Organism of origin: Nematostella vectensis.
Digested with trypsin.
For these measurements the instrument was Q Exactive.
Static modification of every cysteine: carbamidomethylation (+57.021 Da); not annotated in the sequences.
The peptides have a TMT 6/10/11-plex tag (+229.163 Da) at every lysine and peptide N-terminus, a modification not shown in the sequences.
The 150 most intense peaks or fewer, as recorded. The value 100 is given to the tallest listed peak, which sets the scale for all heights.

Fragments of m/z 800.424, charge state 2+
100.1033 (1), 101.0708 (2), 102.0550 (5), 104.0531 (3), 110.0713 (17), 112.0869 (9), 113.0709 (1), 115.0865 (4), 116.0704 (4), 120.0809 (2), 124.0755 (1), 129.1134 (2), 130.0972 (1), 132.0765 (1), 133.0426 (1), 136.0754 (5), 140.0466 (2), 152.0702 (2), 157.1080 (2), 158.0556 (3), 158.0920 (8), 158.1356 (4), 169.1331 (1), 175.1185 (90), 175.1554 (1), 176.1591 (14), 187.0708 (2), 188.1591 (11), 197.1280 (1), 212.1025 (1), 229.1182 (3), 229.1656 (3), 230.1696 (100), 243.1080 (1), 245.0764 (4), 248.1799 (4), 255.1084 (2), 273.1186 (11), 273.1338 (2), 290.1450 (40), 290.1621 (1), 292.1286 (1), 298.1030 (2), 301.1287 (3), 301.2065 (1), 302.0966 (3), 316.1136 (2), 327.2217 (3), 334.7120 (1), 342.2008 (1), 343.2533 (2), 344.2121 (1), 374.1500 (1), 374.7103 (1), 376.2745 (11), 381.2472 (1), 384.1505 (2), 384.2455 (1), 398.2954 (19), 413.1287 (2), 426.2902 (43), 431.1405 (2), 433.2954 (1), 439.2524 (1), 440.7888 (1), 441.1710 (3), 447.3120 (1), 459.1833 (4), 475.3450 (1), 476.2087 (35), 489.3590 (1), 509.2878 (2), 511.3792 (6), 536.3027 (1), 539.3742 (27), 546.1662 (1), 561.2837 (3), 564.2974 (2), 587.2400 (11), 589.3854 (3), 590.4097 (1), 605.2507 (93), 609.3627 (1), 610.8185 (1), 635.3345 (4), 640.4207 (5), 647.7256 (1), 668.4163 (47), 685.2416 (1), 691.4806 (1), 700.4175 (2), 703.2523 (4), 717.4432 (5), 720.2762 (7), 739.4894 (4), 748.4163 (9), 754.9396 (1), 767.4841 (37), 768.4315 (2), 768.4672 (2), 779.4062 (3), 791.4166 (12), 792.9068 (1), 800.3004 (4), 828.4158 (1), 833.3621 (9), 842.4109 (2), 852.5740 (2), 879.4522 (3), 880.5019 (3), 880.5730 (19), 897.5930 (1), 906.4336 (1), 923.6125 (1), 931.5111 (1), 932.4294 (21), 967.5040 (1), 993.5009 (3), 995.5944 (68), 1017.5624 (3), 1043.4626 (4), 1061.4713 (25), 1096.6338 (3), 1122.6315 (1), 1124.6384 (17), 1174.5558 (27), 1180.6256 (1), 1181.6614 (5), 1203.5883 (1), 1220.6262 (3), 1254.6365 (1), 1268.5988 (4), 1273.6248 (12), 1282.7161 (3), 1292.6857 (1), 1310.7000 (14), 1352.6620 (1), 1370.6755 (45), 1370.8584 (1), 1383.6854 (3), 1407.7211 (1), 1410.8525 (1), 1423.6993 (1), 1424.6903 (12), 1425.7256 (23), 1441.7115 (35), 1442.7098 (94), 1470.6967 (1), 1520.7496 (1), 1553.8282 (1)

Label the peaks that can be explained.
175.1185 → y1+
290.1450 → y2+
476.2087 → y4+
605.2507 → y5+
720.2762 → y6+
833.3621 → y7+
932.4294 → y8+
1061.4713 → y9+
1174.5558 → y10+
1273.6248 → y11+
327.2217 → b1+
426.2902 → b2+
539.3742 → b3+
668.4163 → b4+
767.4841 → b5+
880.5730 → b6+
995.5944 → b7+
1124.6384 → b8+
1181.6614 → b9+
1310.7000 → b10+
1425.7256 → b11+
157.1080 → y1-H2O+
158.0920 → y1-NH3+
273.1186 → y2-NH3+
459.1833 → y4-NH3+
587.2400 → y5-H2O+
703.2523 → y6-NH3+
1043.4626 → y9-H2O+
1292.6857 → b10-H2O+
1407.7211 → b11-H2O+
398.2954 → a2+
511.3792 → a3+
640.4207 → a4+
739.4894 → a5+
852.5740 → a6+
791.4166 → prec-H2O++
187.0708 → internal EG
229.1182 → internal EV
245.0764 → internal DE
298.1030 → internal EGE-H2O
302.0966 → internal DEG
316.1136 → internal EGE
342.2008 → internal VIE
431.1405 → internal DEGE
102.0550 → imm E
112.0869 → imm R-NH3
129.1134 → imm R
230.1696 → cleaved tag

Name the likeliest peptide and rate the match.
1. PVIEVIDEGEDR [secure, 99%]